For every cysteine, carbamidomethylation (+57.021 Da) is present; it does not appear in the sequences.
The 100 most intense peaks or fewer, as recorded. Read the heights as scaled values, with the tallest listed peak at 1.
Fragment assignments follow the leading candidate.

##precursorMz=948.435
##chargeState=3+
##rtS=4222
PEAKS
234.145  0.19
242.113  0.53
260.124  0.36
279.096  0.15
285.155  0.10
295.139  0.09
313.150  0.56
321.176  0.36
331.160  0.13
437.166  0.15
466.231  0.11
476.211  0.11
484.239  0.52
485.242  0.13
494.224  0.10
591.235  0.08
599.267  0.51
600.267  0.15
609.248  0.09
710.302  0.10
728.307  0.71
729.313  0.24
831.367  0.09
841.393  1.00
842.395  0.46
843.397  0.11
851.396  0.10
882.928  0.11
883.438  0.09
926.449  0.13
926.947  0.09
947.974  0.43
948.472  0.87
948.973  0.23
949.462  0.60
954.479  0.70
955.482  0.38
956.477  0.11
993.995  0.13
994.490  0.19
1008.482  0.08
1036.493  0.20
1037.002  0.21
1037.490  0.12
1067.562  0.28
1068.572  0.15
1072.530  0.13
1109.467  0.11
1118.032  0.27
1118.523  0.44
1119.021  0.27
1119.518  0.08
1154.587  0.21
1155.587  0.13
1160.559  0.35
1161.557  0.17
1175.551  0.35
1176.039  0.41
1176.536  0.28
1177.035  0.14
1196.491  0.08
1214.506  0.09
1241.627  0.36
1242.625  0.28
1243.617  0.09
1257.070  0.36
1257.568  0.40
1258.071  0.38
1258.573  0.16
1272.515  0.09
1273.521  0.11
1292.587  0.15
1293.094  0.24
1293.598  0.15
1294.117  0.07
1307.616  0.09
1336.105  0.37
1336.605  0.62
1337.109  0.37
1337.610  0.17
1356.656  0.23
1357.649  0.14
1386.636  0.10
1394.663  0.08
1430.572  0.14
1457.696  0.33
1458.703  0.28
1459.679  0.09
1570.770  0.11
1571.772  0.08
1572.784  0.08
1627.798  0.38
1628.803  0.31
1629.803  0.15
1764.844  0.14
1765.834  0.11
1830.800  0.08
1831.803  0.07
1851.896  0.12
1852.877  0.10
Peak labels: 234.145 [y2 +SK], 321.176 [y3 +S], 484.239 [y4 +Y], 599.267 [y5 +D], 728.307 [y6 +E], 841.393 [y7 +L], 954.479 [y8 +L], 1067.562 [y9 +L], 1154.587 [y10 +S], 1241.627 [y11 +S], 1356.656 [y12 +D], 1457.696 [y13 +T], 1570.770 [y14 +L], 1627.798 [y15 +G], 1764.844 [y16 +H], 882.928 [y16++], 1851.896 [y17 +S], 926.449 [y17++], 1036.493 [y19++ +GY], 1118.032 [y20++ +Y], 1175.551 [y21++ +D], 1257.070 [y22++ +Y], 1292.587 [y23++ +A], 1336.105 [y24++ +S], 260.124 [b3 +TAS], 331.160 [b4 +A], 494.224 [b5 +Y], 609.248 [b6 +D], 1273.521 [b12], 466.231 [y4-H2O], 710.302 [y6-H2O], 242.113 [b3-H2O], 313.150 [b4-H2O], 476.211 [b5-H2O], 591.235 [b6-H2O], 279.096 [internal-YD], 437.166 [internal-SAYD], 485.242 [y4 iso1], 600.267 [y5 iso1], 729.313 [y6 iso1], 842.395 [y7 iso1], 843.397 [y7 iso2], 926.947 [y17++ iso1], 955.482 [y8 iso1], 1037.002 [y19++ iso1], 1068.572 [y9 iso1], 1155.587 [y10 iso1], 1242.625 [y11 iso1], 1257.568 [y22++ iso1], 1258.071 [y22++ iso2], 1258.573 [y22++ iso3], 1293.094 [y23++ iso1], 1293.598 [y23++ iso2], 1336.605 [y24++ iso1], 1337.109 [y24++ iso2], 1337.610 [y24++ iso3], 1357.649 [y12 iso1], 1458.703 [y13 iso1], 1571.772 [y14 iso1], 1572.784 [y14 iso2], 1628.803 [y15 iso1], 1629.803 [y15 iso2], 1765.834 [y16 iso1]
Possible identities: {"TASAYDYGYSHGLTDSSLLLEDYSSK": "99%"}
Formula: C125H183N29O47
Theoretical neutral mass: 2842.2821 Da
Matched intensity: 71%
Bond coverage: 22 of 25
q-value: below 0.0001
Protein's organism: Mus musculus
Measured neutral mass: 2842.283 Da
Residues the ladder does not order: T1-A2, G8-Y9, S25-K26

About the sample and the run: Taxonomy: Mus musculus. Digestion enzyme: trypsin. Fragmentation by HCD; spectra measured on Q Exactive HF.